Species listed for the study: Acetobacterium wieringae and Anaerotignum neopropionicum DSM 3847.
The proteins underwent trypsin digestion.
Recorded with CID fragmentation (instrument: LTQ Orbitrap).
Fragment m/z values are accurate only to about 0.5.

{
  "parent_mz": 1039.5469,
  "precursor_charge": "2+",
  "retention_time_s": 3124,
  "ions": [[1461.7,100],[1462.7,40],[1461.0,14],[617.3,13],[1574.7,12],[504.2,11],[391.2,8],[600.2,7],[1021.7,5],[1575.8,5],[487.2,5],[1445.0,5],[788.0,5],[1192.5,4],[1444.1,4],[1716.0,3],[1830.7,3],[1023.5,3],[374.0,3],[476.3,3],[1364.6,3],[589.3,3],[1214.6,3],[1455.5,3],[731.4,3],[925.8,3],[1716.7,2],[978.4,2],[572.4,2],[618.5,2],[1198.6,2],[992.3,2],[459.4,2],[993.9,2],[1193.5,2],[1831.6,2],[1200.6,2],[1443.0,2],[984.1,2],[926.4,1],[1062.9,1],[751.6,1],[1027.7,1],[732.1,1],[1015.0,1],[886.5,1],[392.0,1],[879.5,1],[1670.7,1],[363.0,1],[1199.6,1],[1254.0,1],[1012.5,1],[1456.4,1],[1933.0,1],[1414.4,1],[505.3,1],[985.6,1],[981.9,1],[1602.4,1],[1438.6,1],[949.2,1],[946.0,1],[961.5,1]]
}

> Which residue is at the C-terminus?
Lysine (K).

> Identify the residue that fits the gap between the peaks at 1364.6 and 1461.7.
The step is 97.1; proline (P) has residue mass 97.1 and matches it.

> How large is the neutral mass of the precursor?
2077.079 Da, which is the difference m/z − 1.00728 multiplied by 2.

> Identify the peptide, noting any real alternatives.
INYLLPGDEALQQFLDTK (confidence 99%)

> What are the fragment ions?
1461.7 (y13), 1462.7 (y13 isotope), 617.3 (b5), 1574.7 (y14), 504.2 (b4), 391.2 (b3), 600.2 (b5-NH3), 1575.8 (y14 isotope), 487.2 (b4-NH3), 788.0 (y14²⁺), 1192.5 (y10), 1716.0 (b15), 1830.7 (b16), 374.0 (b3-NH3), 1364.6 (y12), 589.3 (a5), 1455.5 (b13), 731.4 (y13²⁺), 925.8 (y16²⁺), 992.3 (y8), 1193.5 (y10 isotope), 1831.6 (b16 isotope), 392.0 (b3 isotope), 1456.4 (b13 isotope), 505.3 (b4 isotope)

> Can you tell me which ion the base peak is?
Identity of m/z 1461.7: y13 - the last 13 residues (PGDEALQQFLDTK), charge 1+.

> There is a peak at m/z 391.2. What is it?
m/z 391.2 represents b3, namely the first 3 residues (INY), charge 1+.

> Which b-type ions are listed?
b3, b4, b5, b13, b15 and b16.

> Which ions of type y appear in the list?
y8, y10, y12, y13, y14 and y16.